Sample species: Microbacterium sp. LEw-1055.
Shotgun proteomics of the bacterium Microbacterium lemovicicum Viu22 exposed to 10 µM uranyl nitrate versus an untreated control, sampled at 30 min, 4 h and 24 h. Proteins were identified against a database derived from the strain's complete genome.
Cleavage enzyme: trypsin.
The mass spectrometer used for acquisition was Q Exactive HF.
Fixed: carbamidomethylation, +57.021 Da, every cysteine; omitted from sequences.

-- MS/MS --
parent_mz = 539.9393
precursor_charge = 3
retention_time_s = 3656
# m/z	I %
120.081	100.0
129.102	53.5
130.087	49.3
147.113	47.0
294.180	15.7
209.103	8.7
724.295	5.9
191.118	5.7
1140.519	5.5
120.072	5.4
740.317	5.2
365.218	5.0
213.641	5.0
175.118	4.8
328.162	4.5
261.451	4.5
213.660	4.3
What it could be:
1. HADRDEPFTALAFK (confidence 0.90)
Chemical formula: C73H108N20O22 | Calculated mass: 1616.7947 Da | Explained intensity: 88% | Backbone bonds with an ion: 6 of 13 | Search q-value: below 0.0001 | Precursor neutral mass: 1616.796 Da
Ions assigned: 120.081 (immonium F), 129.102 (y1-18), 130.087 (y1-17), 147.113 (y1), 209.103 (b2), 294.180 (y2), 365.218 (y3), 724.295 (b6), 1140.519 (b10)